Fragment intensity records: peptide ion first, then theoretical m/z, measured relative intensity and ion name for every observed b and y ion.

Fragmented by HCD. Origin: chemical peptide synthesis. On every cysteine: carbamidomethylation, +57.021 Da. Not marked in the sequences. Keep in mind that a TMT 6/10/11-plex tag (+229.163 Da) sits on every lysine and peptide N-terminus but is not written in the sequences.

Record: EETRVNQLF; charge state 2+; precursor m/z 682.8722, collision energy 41
166.086 = 27 [y1]
279.170 = 9 [y2]
359.213 = 60 [b1]
373.206 = 40 [b4(2+)]
422.740 = 4 [b5(2+)]
479.761 = 38 [b6(2+)]
488.255 = 100 [b2]
521.272 = 7 [y4]
543.791 = 49 [b7(2+)]
589.303 = 47 [b3]
600.333 = 22 [b8(2+)]
745.404 = 7 [b4]
776.441 = 13 [y6]
844.473 = 7 [b5]
877.489 = 87 [y7]
958.516 = 29 [b6]
1006.532 = 49 [y8]
1086.574 = 13 [b7]

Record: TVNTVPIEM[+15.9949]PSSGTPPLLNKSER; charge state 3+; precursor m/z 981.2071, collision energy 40
175.119 = 10 [y1]
304.162 = 2 [y2]
331.218 = 19 [b1]
391.194 = 3 [y3]
430.286 = 16 [b2]
431.751 = 1 [y5(2+)]
488.293 = 1 [y6(2+)]
544.329 = 34 [b3]
593.361 = 12 [y8(2+)]
641.888 = 44 [y9(2+)]
645.377 = 91 [b4]
692.411 = 2 [y10(2+)]
720.922 = 2 [y11(2+)]
744.445 = 100 [b5]
748.451 = 3 [y4]
764.438 = 2 [y12(2+)]
841.498 = 4 [b6]
856.481 = 6 [y14(2+)]
862.494 = 6 [y5]
954.582 = 12 [b7]
975.578 = 6 [y6]
1083.625 = 14 [b8]
1088.662 = 4 [y7]
1185.715 = 20 [y8]
1230.660 = 3 [b9]
1282.768 = 50 [y9]
1383.816 = 3 [y10]
1440.837 = 8 [y11]
1527.869 = 6 [y12]
1614.901 = 4 [y13]
1711.954 = 10 [y14]

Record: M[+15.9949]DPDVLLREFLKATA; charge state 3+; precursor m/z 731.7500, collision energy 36
191.103 = 1 [y2]
377.206 = 3 [b1]
492.233 = 22 [b2]
582.851 = 2 [y8(2+)]
593.329 = 1 [b8(2+)]
619.398 = 8 [y4]
639.393 = 2 [y9(2+)]
695.935 = 3 [y10(2+)]
704.312 = 14 [b4]
745.469 = 91 [y11(2+)]
802.982 = 1 [y12(2+)]
803.381 = 6 [b5]
851.509 = 100 [y13(2+)]
879.550 = 7 [y6]
909.022 = 7 [y14(2+)]
916.465 = 5 [b6]
966.555 = 1 [b12(2+)]
1008.593 = 7 [y7]

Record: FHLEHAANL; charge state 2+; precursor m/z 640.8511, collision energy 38
132.102 = 1 [y1]
246.145 = 5 [y2]
377.239 = 17 [b1]
378.716 = 16 [b4(2+)]
447.245 = 100 [b5(2+)]
482.764 = 43 [b6(2+)]
514.298 = 46 [b2]
518.282 = 14 [b7(2+)]
525.278 = 3 [y5]
575.304 = 6 [b8(2+)]
627.382 = 28 [b3]
756.424 = 67 [b4]
893.483 = 3 [b5]
964.520 = 1 [b6]

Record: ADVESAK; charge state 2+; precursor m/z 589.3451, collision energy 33
301.207 = 27 [b1]
376.276 = 45 [y1]
416.234 = 100 [b2]
447.313 = 13 [y2]
515.303 = 19 [b3]
534.345 = 43 [y3]
644.345 = 38 [b4]
663.387 = 41 [y4]
731.377 = 11 [b5]
762.456 = 65 [y5]
802.414 = 12 [b6]
877.483 = 25 [y6]

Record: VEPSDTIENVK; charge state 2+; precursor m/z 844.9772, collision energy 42
329.239 = 3 [b1]
376.276 = 100 [y1]
458.281 = 100 [b2]
475.344 = 32 [y2]
555.334 = 5 [b3]
589.387 = 38 [y3]
642.366 = 5 [b4]
718.430 = 30 [y4]
757.393 = 48 [b5]
831.514 = 8 [y5]
858.441 = 17 [b6]
932.561 = 10 [y6]
971.525 = 8 [b7]
1100.567 = 6 [b8]
1134.620 = 4 [y8]
1214.610 = 10 [b9]
1231.673 = 18 [y9]

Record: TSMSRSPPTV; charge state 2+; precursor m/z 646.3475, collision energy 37
219.134 = 4 [y2]
316.187 = 25 [y3]
331.218 = 21 [b1]
396.715 = 53 [b5(2+)]
413.239 = 100 [y4]
418.250 = 10 [b2]
440.231 = 27 [b6(2+)]
488.758 = 7 [b7(2+)]
500.271 = 6 [y5]
537.284 = 8 [b8(2+)]
549.290 = 17 [b3]
587.808 = 18 [b9(2+)]
636.322 = 13 [b4]
656.373 = 2 [y6]
743.405 = 5 [y7]
792.424 = 10 [b5]
874.445 = 5 [y8]
879.456 = 4 [b6]
961.477 = 15 [y9]

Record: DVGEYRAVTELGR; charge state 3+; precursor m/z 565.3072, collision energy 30
175.119 = 6 [y1]
345.224 = 10 [y3]
444.266 = 2 [b2]
474.267 = 2 [y4]
475.251 = 10 [b6(2+)]
501.287 = 3 [b3]
510.769 = 3 [b7(2+)]
532.796 = 100 [y9(2+)]
560.303 = 7 [b8(2+)]
575.315 = 8 [y5]
610.827 = 2 [b9(2+)]
630.330 = 46 [b4]
674.383 = 4 [y6]
675.349 = 35 [b10(2+)]
731.891 = 7 [b11(2+)]
745.420 = 8 [y7]
760.401 = 11 [b12(2+)]
793.393 = 2 [b5]

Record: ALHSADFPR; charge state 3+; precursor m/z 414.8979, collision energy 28
175.119 = 11 [y1]
272.172 = 14 [y2]
276.179 = 88 [b3(2+)]
301.207 = 23 [b1]
319.695 = 42 [b4(2+)]
346.672 = 1 [y6(2+)]
355.213 = 7 [b5(2+)]
412.727 = 28 [b6(2+)]
414.291 = 100 [b2]
419.240 = 49 [y3]
486.261 = 2 [b7(2+)]
534.267 = 23 [y4]
551.350 = 8 [b3]
605.304 = 20 [y5]
692.336 = 34 [y6]